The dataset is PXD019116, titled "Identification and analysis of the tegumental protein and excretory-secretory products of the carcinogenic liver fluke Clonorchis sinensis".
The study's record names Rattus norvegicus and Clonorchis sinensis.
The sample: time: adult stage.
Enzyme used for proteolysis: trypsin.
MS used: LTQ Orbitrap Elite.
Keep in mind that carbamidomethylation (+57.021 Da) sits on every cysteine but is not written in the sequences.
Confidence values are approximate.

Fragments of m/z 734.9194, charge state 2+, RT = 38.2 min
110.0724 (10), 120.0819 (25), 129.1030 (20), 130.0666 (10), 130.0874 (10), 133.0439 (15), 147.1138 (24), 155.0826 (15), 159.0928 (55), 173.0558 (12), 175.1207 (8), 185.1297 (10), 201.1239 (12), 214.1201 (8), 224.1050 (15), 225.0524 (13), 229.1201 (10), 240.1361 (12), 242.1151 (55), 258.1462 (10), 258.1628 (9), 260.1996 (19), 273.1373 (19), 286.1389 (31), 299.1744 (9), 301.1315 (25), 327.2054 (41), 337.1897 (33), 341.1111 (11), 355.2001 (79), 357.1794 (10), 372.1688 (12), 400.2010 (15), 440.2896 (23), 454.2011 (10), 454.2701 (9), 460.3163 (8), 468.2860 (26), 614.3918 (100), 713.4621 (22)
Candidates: {"GDLANWVVPGSLIK": "99%"}
Modified residues: none
Chemical formula: C68H109N17O19
Theoretical neutral mass: 1467.8086 Da
Mass error: +10.7 ppm
Intensity explained: 63%
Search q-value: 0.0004
Neutral mass: 1467.824 Da
Residues whose order the peaks leave open: G1-D2, N5-V7, P9-G10, S11-L12
Matched peaks:
* 614.3918 = y6
* 355.2001 = internal PGSL
* 159.0928 = immonium W
* 242.1151 = internal PGS
* 286.1389 = b3
* 468.2860 = internal PGSLI
* 147.1138 = y1
* 713.4621 = y7
* 129.1030 = y1-H2O
* 260.1996 = y2
* 400.2010 = internal NWV
* 224.1050 = internal PGS-H2O
* 173.0558 = b2
* 372.1688 = internal ANW
* 357.1794 = b4
* 454.2011 = b5-NH3
* 130.0874 = y1-NH3
* 258.1462 = a3
* 299.1744 = internal LAN
* 460.3163 = y4